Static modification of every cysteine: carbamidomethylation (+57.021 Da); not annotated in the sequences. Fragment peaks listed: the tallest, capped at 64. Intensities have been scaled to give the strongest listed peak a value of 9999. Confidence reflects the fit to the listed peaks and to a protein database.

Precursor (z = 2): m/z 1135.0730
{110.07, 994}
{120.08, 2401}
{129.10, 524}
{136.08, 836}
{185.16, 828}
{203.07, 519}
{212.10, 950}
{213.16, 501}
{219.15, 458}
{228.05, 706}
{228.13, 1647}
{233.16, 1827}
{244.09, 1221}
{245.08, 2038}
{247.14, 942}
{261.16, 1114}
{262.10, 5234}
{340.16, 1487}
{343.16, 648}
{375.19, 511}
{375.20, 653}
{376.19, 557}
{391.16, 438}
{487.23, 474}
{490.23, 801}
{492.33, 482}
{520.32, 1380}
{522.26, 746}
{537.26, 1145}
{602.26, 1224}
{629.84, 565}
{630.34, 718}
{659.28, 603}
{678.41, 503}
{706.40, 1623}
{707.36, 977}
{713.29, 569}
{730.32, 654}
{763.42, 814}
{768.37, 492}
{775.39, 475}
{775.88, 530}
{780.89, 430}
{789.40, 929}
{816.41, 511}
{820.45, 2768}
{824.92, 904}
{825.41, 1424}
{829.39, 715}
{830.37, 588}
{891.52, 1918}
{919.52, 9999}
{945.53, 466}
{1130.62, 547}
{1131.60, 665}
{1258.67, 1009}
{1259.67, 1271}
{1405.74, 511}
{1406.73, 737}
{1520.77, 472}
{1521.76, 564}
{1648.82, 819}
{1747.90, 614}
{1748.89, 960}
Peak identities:
Imm-H: 110.07
Imm-F: 120.08
a2+: 185.16
int PN: 212.10
b2+: 213.16
int VF-CO: 219.15
int IN: 228.13
int FI-CO: 233.16
y2-H2O+: 244.09
y2-NH3+: 245.08
int VF: 247.14
int FI: 261.16
y2+: 262.10
y3+: 375.19
int FIN: 375.20
int NEF: 391.16
a5+: 492.33
b5+: 520.32
y4+: 522.26
int PNEFN: 602.26
b12++: 630.34
int PNEFNG: 659.28
a6+: 678.41
b6+: 706.40
b7+: 763.42
b15-NH3++: 780.89
b15++: 789.40
b16-NH3++: 816.41
b8+: 820.45
b16++: 824.92
b16++ iso1: 825.41
a9+: 891.52
b9+: 919.52
b11+: 1130.62
b12+: 1259.67
b13+: 1406.73
b14+: 1520.77
b14+ iso1: 1521.76
b16+: 1648.82
b17+: 1747.90
Putative IDs:
- VIGIHWGGVPNEFNGAVFINE (0.99)
Theoretical neutral mass: 2268.1328 Da; Precursor mass error: -0.6 ppm; Bonds covered: 15 of 20; Source protein: Glutamyl endopeptidase (sspA, P0C1U8); Location: 248-268; Stretches of unproven order: V1-I2, G3-H5, P10-N11, N20-E21

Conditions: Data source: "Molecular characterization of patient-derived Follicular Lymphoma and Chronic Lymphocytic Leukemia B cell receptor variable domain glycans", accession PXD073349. The sample analysed here came from Homo sapiens. Conditions of this sample: material: B cell receptor immunoglobulin (gel band); isotype: IgM. Cleaved with Glu-C. Instrument: Orbitrap Exploris 480.